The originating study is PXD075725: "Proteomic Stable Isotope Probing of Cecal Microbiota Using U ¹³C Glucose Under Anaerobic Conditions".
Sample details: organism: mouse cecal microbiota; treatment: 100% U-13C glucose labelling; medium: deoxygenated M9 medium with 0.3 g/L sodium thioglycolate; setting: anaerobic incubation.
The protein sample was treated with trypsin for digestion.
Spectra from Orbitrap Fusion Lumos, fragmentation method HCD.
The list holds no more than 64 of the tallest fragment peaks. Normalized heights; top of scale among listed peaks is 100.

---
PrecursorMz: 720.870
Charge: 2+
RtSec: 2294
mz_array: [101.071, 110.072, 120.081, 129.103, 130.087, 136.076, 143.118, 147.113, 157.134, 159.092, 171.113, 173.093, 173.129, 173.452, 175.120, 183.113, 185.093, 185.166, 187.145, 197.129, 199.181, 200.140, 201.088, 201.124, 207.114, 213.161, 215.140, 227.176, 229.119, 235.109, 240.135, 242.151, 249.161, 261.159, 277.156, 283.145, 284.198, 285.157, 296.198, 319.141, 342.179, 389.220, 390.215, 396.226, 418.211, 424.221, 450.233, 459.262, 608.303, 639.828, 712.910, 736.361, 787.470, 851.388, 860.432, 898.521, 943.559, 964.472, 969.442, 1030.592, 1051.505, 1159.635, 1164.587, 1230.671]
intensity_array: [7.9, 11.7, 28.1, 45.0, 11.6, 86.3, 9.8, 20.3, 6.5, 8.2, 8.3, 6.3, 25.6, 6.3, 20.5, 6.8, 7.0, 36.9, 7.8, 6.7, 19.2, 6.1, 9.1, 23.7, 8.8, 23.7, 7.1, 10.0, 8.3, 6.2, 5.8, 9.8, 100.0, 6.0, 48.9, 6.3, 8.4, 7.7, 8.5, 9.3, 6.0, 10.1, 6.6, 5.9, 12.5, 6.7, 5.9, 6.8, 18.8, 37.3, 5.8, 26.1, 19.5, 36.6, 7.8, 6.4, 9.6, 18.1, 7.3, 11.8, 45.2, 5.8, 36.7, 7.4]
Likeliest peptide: YILSLDQGTTSSR - highly likely, 95%
Modifications: none
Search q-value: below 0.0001
Order taken from the database: Y1-I2, G8-T9, T10-S12
Fragment matches: imm Q 101.071 | imm Y 136.076 | int. LS-CO 173.129 | y1 175.120 | int. LS-H2O 183.113 | int. IL-CO 199.181 | int. LS 201.124 | int. IL 227.176 | int. LD 229.119 | a2 249.161 | b2 277.156 | y4 450.233 | b4-H2O 459.262 | y6 608.303 | y7 736.361 | y8 851.388 | y9 964.472 | y10 1051.505 | y11 1164.587